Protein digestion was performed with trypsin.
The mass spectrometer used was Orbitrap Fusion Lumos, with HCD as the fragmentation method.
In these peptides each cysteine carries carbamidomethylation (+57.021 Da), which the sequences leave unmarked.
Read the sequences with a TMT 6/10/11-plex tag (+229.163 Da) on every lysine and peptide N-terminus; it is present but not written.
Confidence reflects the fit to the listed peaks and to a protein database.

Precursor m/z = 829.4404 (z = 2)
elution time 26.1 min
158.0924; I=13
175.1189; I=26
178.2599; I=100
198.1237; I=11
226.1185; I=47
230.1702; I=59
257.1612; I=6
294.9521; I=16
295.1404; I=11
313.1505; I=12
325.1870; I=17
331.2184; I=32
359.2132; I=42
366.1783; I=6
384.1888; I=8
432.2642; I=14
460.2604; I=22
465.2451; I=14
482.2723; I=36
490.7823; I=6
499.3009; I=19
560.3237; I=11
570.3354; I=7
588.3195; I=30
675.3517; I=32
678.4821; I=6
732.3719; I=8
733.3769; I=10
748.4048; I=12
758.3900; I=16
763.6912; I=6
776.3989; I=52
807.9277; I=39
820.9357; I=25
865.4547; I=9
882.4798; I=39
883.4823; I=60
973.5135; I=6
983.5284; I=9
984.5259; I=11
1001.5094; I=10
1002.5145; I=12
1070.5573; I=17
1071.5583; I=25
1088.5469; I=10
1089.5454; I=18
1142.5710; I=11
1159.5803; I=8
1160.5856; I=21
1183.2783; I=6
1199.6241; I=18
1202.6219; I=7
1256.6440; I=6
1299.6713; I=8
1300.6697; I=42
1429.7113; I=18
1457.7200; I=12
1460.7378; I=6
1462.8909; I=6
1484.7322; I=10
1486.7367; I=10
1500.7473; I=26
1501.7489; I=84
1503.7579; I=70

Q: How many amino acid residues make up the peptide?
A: It contains 13 residues.

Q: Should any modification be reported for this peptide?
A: No, nothing to report.

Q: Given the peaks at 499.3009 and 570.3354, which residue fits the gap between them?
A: The gap is 71.0345, which matches alanine (A), residue mass 71.0371.

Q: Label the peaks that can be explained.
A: {"y1 +R": 175.12, "y4 +PQV": 499.30, "y5 +A": 570.34, "y8 +PQS": 882.48, "y9 +T": 983.53, "y10 +S": 1070.56, "y12 +TQ": 1299.67, "b1 +E": 359.21, "b2 +T": 460.26, "b3 +Q": 588.32, "b4 +S": 675.35, "b5 +T": 776.40, "b7 +PQ": 1001.51, "b8 +S": 1088.55, "b9 +A": 1159.58, "b10 +P": 1256.64, "y1-NH3": 158.09, "y2-NH3": 257.16, "y4-NH3": 482.27, "y8-NH3": 865.45, "b5-H2O": 758.39, "a1": 331.22, "a2": 432.26, "a3": 560.32, "a5": 748.40, "a7": 973.51, "internal PQS-H2O": 295.14, "internal PQS": 313.15, "internal PQV": 325.19, "internal PQSA": 384.19, "whole tag": 230.17, "y9 M+1": 984.53}

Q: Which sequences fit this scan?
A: ETQSTPQSAPQVR, very high, 99%

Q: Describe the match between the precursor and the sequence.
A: The calculated value is m/z 829.4390, and the resulting error is +1.7 ppm.

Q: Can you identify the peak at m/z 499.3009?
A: m/z 499.3009 represents y4, namely the last 4 residues (PQVR), charge 1+.